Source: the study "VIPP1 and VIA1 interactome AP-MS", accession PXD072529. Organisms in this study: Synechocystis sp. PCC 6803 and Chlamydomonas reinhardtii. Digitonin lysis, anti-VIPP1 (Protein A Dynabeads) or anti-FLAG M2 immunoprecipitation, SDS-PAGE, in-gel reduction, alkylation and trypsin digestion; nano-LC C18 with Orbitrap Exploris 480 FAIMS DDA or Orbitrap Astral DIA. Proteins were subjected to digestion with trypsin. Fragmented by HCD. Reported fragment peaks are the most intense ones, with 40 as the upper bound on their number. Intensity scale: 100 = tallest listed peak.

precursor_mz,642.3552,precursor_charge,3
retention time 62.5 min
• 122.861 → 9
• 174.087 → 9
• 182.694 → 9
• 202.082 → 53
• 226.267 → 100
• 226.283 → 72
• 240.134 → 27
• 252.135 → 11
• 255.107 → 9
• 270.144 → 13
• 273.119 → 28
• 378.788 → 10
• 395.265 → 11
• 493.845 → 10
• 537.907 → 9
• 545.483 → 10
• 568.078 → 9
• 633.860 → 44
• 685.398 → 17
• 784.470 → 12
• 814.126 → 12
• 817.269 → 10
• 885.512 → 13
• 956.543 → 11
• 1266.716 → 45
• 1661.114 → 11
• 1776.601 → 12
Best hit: NSAVSTVPAAAATVDAVRPK
Posterior probability: 90%
Mods: none
Chemical formula: C82H141N25O28
Theoretical neutral mass: 1924.0378 Da
Precursor error: +3.1 ppm
Explained intensity: 46%
Bond coverage: 7 of 19
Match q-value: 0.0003
Protein match: Uncharacterized protein (CHLRE_03g184050v5, A0A2K3DXZ3)
Location: 56-75
Ion assignments: a2 (174.09); b2 (202.08); int(PAA) (240.13); b3-H2O (255.11); b3 (273.12); y13²⁺ (633.86); y6 (685.40); y7 (784.47); y8 (885.51); y9 (956.54); y13 (1266.72)